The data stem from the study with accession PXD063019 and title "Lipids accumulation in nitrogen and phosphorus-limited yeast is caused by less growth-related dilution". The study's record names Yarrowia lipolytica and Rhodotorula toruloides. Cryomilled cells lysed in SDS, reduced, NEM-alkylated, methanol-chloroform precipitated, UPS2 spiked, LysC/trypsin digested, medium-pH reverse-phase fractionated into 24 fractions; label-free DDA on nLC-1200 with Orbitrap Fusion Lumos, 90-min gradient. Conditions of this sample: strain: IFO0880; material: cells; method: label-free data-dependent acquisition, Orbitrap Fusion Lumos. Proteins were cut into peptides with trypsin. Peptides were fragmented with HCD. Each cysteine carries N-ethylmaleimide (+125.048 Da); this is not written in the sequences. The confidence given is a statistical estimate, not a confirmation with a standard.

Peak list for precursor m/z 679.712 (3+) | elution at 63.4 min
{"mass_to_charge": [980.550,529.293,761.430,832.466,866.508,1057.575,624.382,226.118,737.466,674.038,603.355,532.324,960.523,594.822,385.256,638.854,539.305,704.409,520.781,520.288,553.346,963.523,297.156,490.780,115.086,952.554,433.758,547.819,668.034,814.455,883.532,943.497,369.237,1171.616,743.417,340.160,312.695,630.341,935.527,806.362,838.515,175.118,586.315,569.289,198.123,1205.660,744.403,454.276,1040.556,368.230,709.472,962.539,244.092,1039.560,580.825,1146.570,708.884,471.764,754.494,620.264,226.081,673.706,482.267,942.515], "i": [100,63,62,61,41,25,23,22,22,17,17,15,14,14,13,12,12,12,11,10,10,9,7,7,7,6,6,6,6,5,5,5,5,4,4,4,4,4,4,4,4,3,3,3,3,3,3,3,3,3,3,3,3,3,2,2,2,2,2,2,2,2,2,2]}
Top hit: RPTVVALENPQAGTAFPLR, 99%
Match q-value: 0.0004
Ions assigned: 175.118 y1, 198.123 int PQ-CO, 226.081 int EN-H2O, 226.118 int PQ, 244.092 int EN, 297.156 int PQA, 312.695 b6^2+, 340.160 int NPQ, 368.230 y3-NH3, 369.237 b7^2+, 385.256 y3, 433.758 b8^2+, 454.276 b4, 471.764 y9-H2O^2+, 482.267 b9-NH3^2+, 490.780 b9^2+, 520.288 y10-H2O^2+, 520.781 y10-NH3^2+, 529.293 y10^2+, 532.324 y4, 539.305 b10^2+, 553.346 b5, 586.315 y11^2+, 594.822 b11-NH3^2+, 603.355 y5, 624.382 b6, 630.341 b12-NH3^2+, 638.854 b12^2+, 673.706 prec-H2O^3+, 674.038 prec-NH3^3+, 704.409 y6, 708.884 b14-H2O^2+, 709.472 a7, 737.466 b7, 743.417 y7-H2O, 744.403 y7-NH3, 761.430 y7, 814.455 y8-H2O, 832.466 y8, 838.515 a8, 866.508 b8, 942.515 y9-H2O, 943.497 y9-NH3, 952.554 a9, 960.523 y9, 962.539 b9-H2O, 963.523 b9-NH3, 980.550 b9, 1039.560 y10-H2O, 1040.556 y10-NH3, 1057.575 y10, 1171.616 y11, 1205.660 b11